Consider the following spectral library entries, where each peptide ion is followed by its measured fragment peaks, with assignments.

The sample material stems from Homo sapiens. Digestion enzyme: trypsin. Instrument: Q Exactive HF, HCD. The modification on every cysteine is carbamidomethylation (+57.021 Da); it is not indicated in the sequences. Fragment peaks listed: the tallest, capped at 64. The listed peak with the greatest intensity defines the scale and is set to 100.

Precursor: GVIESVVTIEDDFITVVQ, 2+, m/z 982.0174
1. (120.081) 17 "immonium F"
2. (129.103) 6 "a2"
3. (130.050) 37 "y1-17"
4. (147.076) 100 "y1"
5. (157.097) 5 "b2"
6. (173.129) 5 "internal VT-28"
7. (197.129) 4 "internal TI-18"
8. (199.145) 3 "internal VV"
9. (201.124) 12 "internal VT"
10. (211.145) 3
11. (215.140) 7 "internal TI"
12. (229.118) 10 "y2-17"
13. (233.165) 3
14. (243.134) 23 "internal IE"
15. (246.145) 75 "y2"
16. (256.166) 5
17. (263.103) 4 "internal DF"
18. (270.182) 12 "b3"
19. (280.165) 4
20. (298.140) 9
21. (300.192) 6 "internal VVT"
22. (312.156) 6 "internal IES-18"
23. (325.187) 16
24. (330.166) 4 "internal IES"
25. (339.203) 5
26. (353.219) 4
27. (355.162) 5
28. (360.104) 6 "internal EDD"
29. (371.229) 4 "a4"
30. (378.131) 7 "internal DDF"
31. (399.225) 7 "b4"
32. (411.225) 5
33. (421.244) 10
34. (424.256) 4
35. (438.271) 10
36. (446.261) 5 "y4"
37. (453.272) 3
38. (454.230) 6
39. (461.167) 5
40. (468.246) 6 "b5-18"
41. (486.256) 4 "b5"
42. (507.172) 8 "internal EDDF"
43. (537.341) 3
44. (539.319) 5
45. (542.211) 3
46. (556.227) 5
47. (567.314) 17 "b6-18"
48. (574.246) 9
49. (585.324) 9 "b6"
50. (592.262) 7
51. (620.257) 6
52. (650.351) 3
53. (666.384) 4 "b7-18"
54. (673.312) 8
55. (684.393) 4 "b7"
56. (685.282) 5
57. (689.278) 5
58. (703.291) 14
59. (721.305) 6
60. (763.435) 5
61. (767.431) 5 "b8-18"
62. (802.364) 9
63. (880.515) 5 "b9-18"
64. (1016.494) 5
Confidence: 0.99

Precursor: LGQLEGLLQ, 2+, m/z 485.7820
1. (101.072) 13 "immonium Q"
2. (102.055) 2 "immonium E"
3. (104.692) 2
4. (120.081) 4
5. (130.050) 70 "y1-17"
6. (136.076) 2
7. (143.119) 2 "a2"
8. (147.076) 100 "y1"
9. (171.113) 7 "b2"
10. (186.088) 9 "internal GQ"
11. (187.072) 2 "internal EG"
12. (197.129) 3
13. (208.857) 2
14. (212.673) 2
15. (225.123) 2
16. (227.175) 2 "internal LL"
17. (227.697) 2
18. (232.248) 2
19. (243.134) 8 "y2-17"
20. (253.113) 2
21. (254.150) 8
22. (260.160) 22 "y2"
23. (273.951) 2
24. (284.197) 4 "internal GLL"
25. (299.172) 20 "b3"
26. (300.156) 13 "internal LEG"
27. (367.234) 16
28. (385.245) 3
29. (411.188) 4
30. (412.255) 2 "b4"
31. (413.240) 3 "y4-17"
32. (452.249) 3
33. (481.304) 2
34. (496.276) 3
35. (498.330) 2
36. (524.270) 2 "b5-17"
37. (553.301) 3
38. (580.311) 2 "b6-18"
39. (598.319) 3 "b6"
40. (609.359) 2
41. (666.385) 2
42. (711.400) 3 "b7"
Confidence: 0.99